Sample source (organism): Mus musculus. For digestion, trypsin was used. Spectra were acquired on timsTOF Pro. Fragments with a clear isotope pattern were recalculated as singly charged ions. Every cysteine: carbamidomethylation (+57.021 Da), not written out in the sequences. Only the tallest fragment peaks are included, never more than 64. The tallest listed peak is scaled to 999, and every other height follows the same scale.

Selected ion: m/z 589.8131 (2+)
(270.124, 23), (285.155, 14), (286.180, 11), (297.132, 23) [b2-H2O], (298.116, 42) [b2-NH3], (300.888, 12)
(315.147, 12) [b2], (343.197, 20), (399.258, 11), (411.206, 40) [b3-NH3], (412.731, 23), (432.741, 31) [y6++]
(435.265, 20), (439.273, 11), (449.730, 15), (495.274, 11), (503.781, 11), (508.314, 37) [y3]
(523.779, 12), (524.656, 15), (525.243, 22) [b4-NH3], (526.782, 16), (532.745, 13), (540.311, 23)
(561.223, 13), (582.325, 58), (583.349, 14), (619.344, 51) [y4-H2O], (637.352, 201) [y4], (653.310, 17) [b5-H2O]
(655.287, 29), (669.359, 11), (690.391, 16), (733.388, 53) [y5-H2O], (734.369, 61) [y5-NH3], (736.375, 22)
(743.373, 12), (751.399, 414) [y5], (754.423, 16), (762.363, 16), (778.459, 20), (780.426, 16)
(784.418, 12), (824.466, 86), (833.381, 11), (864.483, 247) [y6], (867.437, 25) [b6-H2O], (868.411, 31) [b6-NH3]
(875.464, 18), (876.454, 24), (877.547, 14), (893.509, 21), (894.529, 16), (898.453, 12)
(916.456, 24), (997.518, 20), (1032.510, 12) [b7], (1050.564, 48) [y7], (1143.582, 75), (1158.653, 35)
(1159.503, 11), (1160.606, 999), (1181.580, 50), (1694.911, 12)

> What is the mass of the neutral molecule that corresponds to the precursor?
1177.612 Da; that is (m/z − 1.00728) times 2.

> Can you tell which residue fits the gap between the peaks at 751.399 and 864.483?
Delta = 113.084; match: leucine or isoleucine (L/I) (residue mass 113.084).

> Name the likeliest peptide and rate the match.
QWLNEK(+86.04)FK
Confidence: 90%

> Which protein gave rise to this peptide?
Glutathione S-transferase Mu 7 (Gstm7, Q80W21), residues 45 to 52; number of other genes with the same peptide: 1.

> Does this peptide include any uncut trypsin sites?
Zero missed sites.

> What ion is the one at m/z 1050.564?
What appears at m/z 1050.564 is y7, namely the last 7 residues (WLNEKFK), charge 1+.